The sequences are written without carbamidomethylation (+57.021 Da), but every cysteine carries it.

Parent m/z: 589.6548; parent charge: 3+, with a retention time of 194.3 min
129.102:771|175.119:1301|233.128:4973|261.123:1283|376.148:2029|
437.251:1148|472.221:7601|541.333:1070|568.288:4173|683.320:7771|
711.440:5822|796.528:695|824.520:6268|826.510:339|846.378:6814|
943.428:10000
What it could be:
1) KIGLELGLPYDMVYR: 0.50
2) KLGLELGLPYDMVYR: 0.50
Neutral mass: 1765.943 Da
Ions assigned for the leading candidate:
y1: 175.119
y3: 437.251
y4: 568.288
y5: 683.320
y6: 846.378
y7: 943.428
y7 2+: 472.221
b5: 541.333
b7: 711.440
b8: 824.520
a8: 796.528
int. PY-CO: 233.128
int. PY: 261.123
int. PYD: 376.148

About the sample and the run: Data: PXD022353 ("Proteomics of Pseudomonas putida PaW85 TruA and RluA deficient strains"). The sample analysed here came from Pseudomonas putida KT2440. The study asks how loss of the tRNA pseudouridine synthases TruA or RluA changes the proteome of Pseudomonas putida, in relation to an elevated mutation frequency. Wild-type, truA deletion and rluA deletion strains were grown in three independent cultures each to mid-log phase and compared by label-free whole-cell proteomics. Sample conditions: strain: PaW85 (KT2440 isogenic); material: whole cells; genotype: wild type; medium: M9 glucose + casamino acids; time: mid-log phase. Digestion: trypsin. Data acquired on LTQ Orbitrap XL.